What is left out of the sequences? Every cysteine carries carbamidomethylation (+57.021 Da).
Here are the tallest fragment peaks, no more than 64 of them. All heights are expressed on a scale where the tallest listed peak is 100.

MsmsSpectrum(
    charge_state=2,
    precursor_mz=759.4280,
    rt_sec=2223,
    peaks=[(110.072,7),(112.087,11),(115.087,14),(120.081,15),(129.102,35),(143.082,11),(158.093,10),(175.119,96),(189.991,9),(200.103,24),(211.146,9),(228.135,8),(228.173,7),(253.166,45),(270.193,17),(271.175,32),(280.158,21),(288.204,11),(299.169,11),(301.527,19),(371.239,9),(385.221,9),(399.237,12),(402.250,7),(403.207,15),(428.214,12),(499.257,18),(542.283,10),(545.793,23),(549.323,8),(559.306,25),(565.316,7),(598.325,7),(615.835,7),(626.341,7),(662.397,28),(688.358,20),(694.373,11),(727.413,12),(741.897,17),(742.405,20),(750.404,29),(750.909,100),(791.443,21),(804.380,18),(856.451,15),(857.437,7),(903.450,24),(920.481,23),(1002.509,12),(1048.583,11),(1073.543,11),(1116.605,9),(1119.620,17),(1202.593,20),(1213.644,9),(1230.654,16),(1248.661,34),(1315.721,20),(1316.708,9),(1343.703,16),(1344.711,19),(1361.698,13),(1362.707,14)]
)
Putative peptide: LREAKEELFNLR
Reliability: very high
Formula: C67H112N20O20 | Monoisotopic mass: 1516.8362 Da | Explained intensity: 53% | Backbone bonds with an ion: 10 of 11 | Protein match: Large ribosomal subunit protein uL29 (rpmC, A0ABY6IA89) | Residues: 22-33 | Organism: Streptomyces peucetius | Measured neutral mass: 1516.841 Da
Labelled peaks: 750.909 (prec-17^2+), 175.119 (y1), 253.166 (b2-17), 1248.661 (y10), 271.175 (y2-17), 662.397 (y5), 903.450 (y7-17), 920.481 (y7), 791.443 (y6), 1119.620 (y9), 270.193 (b2), 1230.654 (b10), 120.081 (immonium F), 856.451 (b7), 727.413 (b6), 399.237 (b3), 694.373 (y11-17^2+), 1048.583 (y8), 288.204 (y2), 112.087 (immonium R-17), 158.093 (y1-17), 385.221 (y3-17), 1116.605 (b9), 371.239 (a3), 549.323 (y4), 228.135 (int. NL), 402.250 (y3), 615.835 (b10^2+)
Likely also present: AAGVEAVVFDRGGNR [z=2] - 143.082 (b2), 200.103 (b3), 403.207 (y4), 428.214 (b5), 499.257 (b6), 559.306 (y5), 598.325 (b7)

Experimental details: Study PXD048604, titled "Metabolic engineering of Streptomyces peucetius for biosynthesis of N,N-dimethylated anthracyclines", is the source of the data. organism=Streptomyces peucetius subsp. caesius. Digestion was done with trypsin. Fragmentation was carried out by HCD, with Q Exactive HF as the instrument.